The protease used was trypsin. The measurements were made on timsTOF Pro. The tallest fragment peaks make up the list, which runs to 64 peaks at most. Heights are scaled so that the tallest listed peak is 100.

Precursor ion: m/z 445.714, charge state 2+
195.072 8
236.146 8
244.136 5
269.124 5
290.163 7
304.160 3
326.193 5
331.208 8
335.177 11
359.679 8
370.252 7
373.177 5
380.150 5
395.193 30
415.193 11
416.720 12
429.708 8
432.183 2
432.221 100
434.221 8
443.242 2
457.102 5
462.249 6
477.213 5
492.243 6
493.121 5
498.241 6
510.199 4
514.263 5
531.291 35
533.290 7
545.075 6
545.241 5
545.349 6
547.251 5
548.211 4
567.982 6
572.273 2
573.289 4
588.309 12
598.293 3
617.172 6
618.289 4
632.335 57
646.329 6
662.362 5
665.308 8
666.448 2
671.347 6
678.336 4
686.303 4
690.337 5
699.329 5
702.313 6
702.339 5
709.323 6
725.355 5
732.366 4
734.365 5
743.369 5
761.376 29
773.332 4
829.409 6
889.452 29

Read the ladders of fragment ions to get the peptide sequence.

Charge 2+ and m/z 445.714 put the neutral mass of the precursor at 889.413 Da.

y ions read from the C-terminal end; the starting point is water plus a proton (19.018):
y2 304.160: +285.142 = perhaps E + R, or V + W (order unknown)
y3 432.221: +128.061 = Q
y4 531.291: +99.070 = V
y5 632.335: +101.044 = T
y6 761.376: +129.041 = E
Interval from the last y ion to the full peptide (MH+): 129.04 = E

What the steps support is EETVQ[285.142]; they leave the rest open.

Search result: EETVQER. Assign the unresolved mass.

285.142 = ER (calculated 285.144)
Whole peptide: calculated 889.414 Da, measured 889.413.

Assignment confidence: 0.99
Matched peaks:
304.160  y2+
432.221  y3+
531.291  y4+
632.335  y5+
761.376  y6+
415.193  y3-NH3+
514.263  y4-NH3+
743.369  y6-H2O+